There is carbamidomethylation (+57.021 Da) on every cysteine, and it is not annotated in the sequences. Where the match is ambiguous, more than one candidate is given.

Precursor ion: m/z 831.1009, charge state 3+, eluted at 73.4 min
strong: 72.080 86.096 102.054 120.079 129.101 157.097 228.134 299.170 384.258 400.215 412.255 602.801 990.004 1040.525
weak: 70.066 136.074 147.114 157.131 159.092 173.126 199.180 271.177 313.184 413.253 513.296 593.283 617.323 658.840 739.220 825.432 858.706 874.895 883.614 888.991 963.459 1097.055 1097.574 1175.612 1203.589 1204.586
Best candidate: GVAALTSDPAVQAIVLDTASDVLDK, carrying a sodium ion in place of a proton (+21.982 Da) at an undetermined site
Confidence: low
Precursor neutral mass: 2490.281 Da
Annotation:
147.114: y1
963.459: y9
1175.612: y11
990.004: y19^2
1040.525: y20^2
1097.055: y21^2
157.097: b2
228.134: b3
299.170: b4
412.255: b5
513.296: b6
1203.589: b13
129.101: a2
271.177: a4
384.258: a5
825.432: precursor-NH3^3
313.184: internal QAI
70.066: Imm-P
72.080: Imm-V
86.096: Imm-L/I
1204.586: b13 M+1

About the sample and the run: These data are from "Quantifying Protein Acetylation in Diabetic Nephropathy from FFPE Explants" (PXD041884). Sample origin: Homo sapiens. Sample conditions: material: kidney explant tissue (formalin-fixed paraffin-embedded); clinical group: non-diabetic control. The enzyme used for digestion was trypsin. The mass spectrometer used was 6550 iFunnel Q-TOF LC/MS, with CID as the fragmentation method.